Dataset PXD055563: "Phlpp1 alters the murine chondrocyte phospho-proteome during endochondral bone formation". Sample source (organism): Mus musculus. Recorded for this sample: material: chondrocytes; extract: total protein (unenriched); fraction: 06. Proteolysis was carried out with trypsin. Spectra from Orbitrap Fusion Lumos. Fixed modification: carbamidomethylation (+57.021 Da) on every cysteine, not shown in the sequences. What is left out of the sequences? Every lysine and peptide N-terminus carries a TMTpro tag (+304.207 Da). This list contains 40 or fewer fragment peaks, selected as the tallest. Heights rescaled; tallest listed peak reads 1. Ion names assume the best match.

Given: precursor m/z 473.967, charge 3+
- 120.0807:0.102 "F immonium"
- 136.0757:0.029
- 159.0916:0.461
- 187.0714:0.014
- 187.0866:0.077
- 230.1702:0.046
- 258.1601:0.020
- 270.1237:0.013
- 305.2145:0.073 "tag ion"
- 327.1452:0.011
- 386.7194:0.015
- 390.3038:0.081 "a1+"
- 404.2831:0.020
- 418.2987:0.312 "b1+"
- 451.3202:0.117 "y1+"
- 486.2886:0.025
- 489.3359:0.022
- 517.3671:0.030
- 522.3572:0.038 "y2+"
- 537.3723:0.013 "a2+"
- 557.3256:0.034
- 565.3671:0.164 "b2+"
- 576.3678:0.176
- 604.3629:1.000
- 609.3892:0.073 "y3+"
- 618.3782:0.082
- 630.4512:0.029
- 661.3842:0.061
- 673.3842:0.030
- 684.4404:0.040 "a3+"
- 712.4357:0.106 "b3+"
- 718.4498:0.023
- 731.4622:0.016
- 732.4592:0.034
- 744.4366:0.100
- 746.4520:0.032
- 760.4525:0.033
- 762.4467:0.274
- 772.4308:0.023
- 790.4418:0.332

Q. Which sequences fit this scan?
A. IFFVSAK
Chance of being right: 98%